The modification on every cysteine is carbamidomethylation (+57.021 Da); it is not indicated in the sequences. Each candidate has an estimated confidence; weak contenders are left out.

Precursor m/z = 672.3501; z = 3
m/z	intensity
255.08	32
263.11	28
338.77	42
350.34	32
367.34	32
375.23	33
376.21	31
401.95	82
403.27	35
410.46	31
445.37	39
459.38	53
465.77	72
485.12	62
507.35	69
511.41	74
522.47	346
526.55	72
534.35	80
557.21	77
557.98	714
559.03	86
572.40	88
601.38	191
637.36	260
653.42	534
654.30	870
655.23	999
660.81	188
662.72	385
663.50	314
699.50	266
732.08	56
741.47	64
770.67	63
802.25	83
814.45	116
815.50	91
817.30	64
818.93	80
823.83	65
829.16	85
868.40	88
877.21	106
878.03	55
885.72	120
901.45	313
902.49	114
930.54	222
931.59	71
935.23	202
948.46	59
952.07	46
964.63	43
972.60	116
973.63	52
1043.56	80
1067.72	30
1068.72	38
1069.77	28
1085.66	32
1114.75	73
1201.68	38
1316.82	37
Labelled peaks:
y3 375.23
y6 699.50
y6^2 350.34
y7 814.45
y8 901.45
y9 972.60
y10 1085.66
y16^2 877.21
b2 263.11
b7 802.25
b7^2 401.95
b8 930.54
b9 1043.56
b9^2 522.47
b10 1114.75
b10^2 557.98
b11 1201.68
b11^2 601.38
b12 1316.82
b16^2 885.72
b17^2 935.23
y16-18^2 or y16-17^2 868.40
y8+i 902.49
b8+i 931.59
y9+i 973.63
Candidate: DM(+15.99)VDVLLQLASDPNLEVK
Assignment confidence: near certain
Calculated mass: 2014.0293 Da; Error: -0.4 ppm; Matched intensity: 40%; Backbone bonds with an ion: 10 of 17; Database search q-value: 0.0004; Neutral mass: 2014.028 Da

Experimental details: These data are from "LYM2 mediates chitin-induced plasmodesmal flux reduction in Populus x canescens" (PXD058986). Taxon: Populus tremula x Populus alba. The sample: strain: INRA 717-1B4; material: leaf; extract: chitin bead affinity pull-down, SDS-PAGE gel slice in-gel tryptic digest. Enzyme used for proteolysis: trypsin. Run on LTQ Orbitrap Velos. Fragment masses are of low resolution, good to about 0.5 m/z.